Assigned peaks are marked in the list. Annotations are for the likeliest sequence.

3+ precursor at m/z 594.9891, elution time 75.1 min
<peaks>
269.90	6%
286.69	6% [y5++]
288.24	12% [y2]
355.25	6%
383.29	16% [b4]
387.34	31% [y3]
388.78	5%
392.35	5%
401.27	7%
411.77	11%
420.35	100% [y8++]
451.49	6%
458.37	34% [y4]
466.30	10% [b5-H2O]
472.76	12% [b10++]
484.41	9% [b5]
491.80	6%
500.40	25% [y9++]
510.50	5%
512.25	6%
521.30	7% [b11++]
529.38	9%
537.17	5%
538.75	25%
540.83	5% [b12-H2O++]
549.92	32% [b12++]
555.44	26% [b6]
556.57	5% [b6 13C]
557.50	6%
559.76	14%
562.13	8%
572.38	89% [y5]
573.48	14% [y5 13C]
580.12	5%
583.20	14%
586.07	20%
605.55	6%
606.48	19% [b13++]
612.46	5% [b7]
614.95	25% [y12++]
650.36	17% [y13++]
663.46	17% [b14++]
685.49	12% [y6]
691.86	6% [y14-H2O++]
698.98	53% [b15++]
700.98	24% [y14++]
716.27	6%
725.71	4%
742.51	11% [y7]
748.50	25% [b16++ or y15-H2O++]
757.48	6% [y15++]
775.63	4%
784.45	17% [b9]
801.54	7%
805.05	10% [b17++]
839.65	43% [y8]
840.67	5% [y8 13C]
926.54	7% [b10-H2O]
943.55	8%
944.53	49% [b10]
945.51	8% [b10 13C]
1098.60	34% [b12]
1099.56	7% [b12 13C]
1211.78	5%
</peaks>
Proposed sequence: IGVLTAGGDC[+57.0215]PGLNAVIR
Probability: 99%
Chemical formula: C76H131N23O24S | Theoretical neutral mass: 1781.9458 Da | Bonds covered: 14 of 17 | From protein: ATP-dependent 6-phosphofructokinase (pfkA, A0A5P2AN87) | Protein's organism: Streptomyces venezuelae | Neutral mass: 1781.945 Da

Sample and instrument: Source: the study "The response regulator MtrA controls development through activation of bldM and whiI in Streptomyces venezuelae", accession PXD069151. The sample was prepared from Streptomyces venezuelae. Sample conditions: strain: NRRL B-65442; material: mycelium from agar colonies; time: 5 days; mixed channels: wild type and mtrA deletion, each on MYM agar and R2YE agar; genome: NZ_CP018074.1. Enzymatic digestion was performed using trypsin. MS2 spectra: CID, acquired on Orbitrap Eclipse. Expect fragment mass errors of up to 0.5 m/z.